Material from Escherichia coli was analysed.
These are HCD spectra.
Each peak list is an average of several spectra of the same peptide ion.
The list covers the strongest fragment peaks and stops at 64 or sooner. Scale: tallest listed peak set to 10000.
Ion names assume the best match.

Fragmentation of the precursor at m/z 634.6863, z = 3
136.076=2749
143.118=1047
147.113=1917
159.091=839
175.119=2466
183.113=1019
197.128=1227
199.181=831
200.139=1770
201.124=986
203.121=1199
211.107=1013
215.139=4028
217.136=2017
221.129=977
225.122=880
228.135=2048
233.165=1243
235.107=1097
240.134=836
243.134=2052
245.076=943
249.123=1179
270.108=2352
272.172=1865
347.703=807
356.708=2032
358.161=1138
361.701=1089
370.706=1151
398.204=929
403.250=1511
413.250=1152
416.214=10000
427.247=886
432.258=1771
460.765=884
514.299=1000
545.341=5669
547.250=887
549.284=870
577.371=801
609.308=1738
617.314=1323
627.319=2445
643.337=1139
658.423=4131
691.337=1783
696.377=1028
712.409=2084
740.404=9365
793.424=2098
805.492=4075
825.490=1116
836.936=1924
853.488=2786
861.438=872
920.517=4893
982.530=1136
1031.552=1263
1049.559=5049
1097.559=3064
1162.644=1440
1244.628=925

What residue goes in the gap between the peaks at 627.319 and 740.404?
The spacing of 113.085 matches leucine or isoleucine (L/I), whose residue mass is 113.084.

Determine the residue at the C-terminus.
K, that is, lysine.

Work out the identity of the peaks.
147.113 is y1 +K, 432.258 is y3 +RE, 545.341 is y4 +L, 658.423 is y5 +I, 805.492 is y6 +F, 403.250 is y6^2, 920.517 is y7 +D, 460.765 is y7^2, 1049.559 is y8 +E, 1162.644 is y9 +L, 627.319 is b7, 740.404 is b8 +L, 370.706 is b8^2, 853.488 is b9 +L, 427.247 is b9^2, 982.530 is b10 +E, 1097.559 is b11 +D, 549.284 is b11^2, 1244.628 is b12 +F, 1031.552 is y8-H2O, 609.308 is b7-H2O, 361.701 is b8-H2O^2, 712.409 is a8, 825.490 is a9, 197.128 is TL-H2O internal, 215.139 is TL internal, 225.122 is LE-H2O internal, 243.134 is LE internal, 245.076 is ED internal, 358.161 is LED internal

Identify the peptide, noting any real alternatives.
1. AGSRGPTLLEDFILREK (99%)

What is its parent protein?
Catalase HPII (katE, P21179), residues 97 to 113.

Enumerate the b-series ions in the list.
b7, b8, b9, b10, b11 and b12.

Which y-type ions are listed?
y1, y3, y4, y5, y6, y7, y8 and y9.